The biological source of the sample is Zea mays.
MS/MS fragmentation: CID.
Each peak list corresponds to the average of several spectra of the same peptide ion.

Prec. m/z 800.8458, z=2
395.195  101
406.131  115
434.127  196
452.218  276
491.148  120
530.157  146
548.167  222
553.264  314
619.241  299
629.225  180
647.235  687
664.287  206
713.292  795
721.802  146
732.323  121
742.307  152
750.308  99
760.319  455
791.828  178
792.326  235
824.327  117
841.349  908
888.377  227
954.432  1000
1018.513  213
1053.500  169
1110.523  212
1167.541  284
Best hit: TGDC[Carbamidomethyl]GGVLQC[Carbamidomethyl]TGYGR, very high, 99%
Monoisotopic mass: 1599.6770 Da
Cleavages seen: 12 of 14
Protein match: Zeamatin (Zlp, P33679)
Taxon: Zea mays
Matched peaks: 395.195 y3, 406.131 a4, 434.127 b4, 452.218 y4, 491.148 b5, 530.157 b6-18, 548.167 b6, 553.264 y5, 619.241 a7, 629.225 b7-18, 647.235 b7, 664.287 y12(2+), 713.292 y6, 721.802 y13(2+), 732.323 a8, 742.307 b8-18, 750.308 y14(2+), 760.319 b8, 791.828 precursor-18(2+), 792.326 precursor-17(2+), 824.327 y7-17, 841.349 y7, 888.377 b9, 954.432 y8, 1053.500 y9, 1110.523 y10, 1167.541 y11